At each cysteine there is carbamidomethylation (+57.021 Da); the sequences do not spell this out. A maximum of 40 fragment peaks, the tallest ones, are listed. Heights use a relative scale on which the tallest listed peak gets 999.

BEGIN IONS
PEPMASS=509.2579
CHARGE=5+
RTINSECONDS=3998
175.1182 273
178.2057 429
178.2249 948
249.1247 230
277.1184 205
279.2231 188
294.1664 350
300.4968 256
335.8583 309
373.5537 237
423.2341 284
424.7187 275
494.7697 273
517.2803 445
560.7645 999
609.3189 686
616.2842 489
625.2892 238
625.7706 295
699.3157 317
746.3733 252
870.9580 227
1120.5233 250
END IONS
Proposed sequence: RHPDK[GG]TALIFEGTDTHWTFR
Chance of being right: 90%
Modified residues: a diglycine remnant of ubiquitin on K5 | Formula: C114H168N34O33 | Precursor error: +0.7 ppm | Intensity explained: 56% | Backbone bonds with an ion: 8 of 19 | Protein match: Long-chain fatty acid transport protein 4 (SLC27A4, Q6P1M0) | Organism: Homo sapiens | Observed mass: 2541.253 Da
Fragment annotation: y1+ at 175.1182; y3+ at 423.2341; y4+ at 609.3189; y5+ at 746.3733; y9+ at 1120.5233; y9++ at 560.7645; y10++ at 625.2892; b2+ at 294.1664; b8++ at 517.2803; y10-H2O++ at 616.2842; int. TF at 249.1247; int. FE at 277.1184

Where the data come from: The sample analysed here came from Homo sapiens. Experimental condition: strain: HEK293T; material: cells; genotype: mysterin ATPase mutant (K2426A/K2775A) overexpression; extract: K-ε-GG ubiquitin remnant peptide enrichment. The enzyme used for digestion was trypsin. Mass spectrometer: Orbitrap Fusion Lumos. Fragmentation method: HCD.